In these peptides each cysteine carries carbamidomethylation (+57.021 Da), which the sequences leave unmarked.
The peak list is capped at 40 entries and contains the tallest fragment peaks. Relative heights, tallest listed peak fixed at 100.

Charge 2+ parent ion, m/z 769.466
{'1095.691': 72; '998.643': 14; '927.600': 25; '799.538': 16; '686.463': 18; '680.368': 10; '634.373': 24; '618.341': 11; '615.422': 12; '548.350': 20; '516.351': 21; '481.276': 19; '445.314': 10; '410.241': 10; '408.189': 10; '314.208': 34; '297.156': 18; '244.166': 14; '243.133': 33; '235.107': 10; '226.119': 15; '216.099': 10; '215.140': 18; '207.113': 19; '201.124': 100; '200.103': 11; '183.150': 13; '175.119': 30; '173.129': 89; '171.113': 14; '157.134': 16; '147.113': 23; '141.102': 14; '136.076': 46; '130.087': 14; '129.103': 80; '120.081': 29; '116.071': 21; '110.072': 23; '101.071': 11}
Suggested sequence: SIIEPAGALAVAGLKK
Chance of being right: 99%
Molecular formula: C70H124N18O20
Intensity explained: 69%
Source protein: Threonine dehydratase (NCU02450, V5IKK2)
Measured neutral mass: 1536.917 Da
Residues the ladder does not order: S1-I2, G7-A8, G13-K15
Labelled peaks: 129.103 y1-H2O, 130.087 y1-NH3, 147.113 y1, 171.113 AV internal, 173.129 a2, 200.103 AGA internal, 201.124 b2, 215.140 IE-CO internal, 226.119 PAG internal, 243.133 IE internal, 297.156 PAGA internal, 314.208 b3, 410.241 PAGAL internal, 445.314 y4, 481.276 PAGALA internal, 516.351 y5, 548.350 y12++, 615.422 y6, 686.463 y7, 799.538 y8, 927.600 y10, 998.643 y11, 1095.691 y12

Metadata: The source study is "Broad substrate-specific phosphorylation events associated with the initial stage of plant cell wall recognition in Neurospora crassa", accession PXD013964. Species: Neurospora crassa. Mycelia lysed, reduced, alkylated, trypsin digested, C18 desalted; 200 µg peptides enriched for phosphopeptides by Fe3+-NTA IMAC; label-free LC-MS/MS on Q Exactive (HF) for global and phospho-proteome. Sample conditions: strain: FGSC 2489; genotype: wild type; medium: Vogel's salts, pre-grown on 2% sucrose; treatment: D-galacturonic acid + L-rhamnose; dose: 1 mM each; time: 2 minute. Digest: trypsin.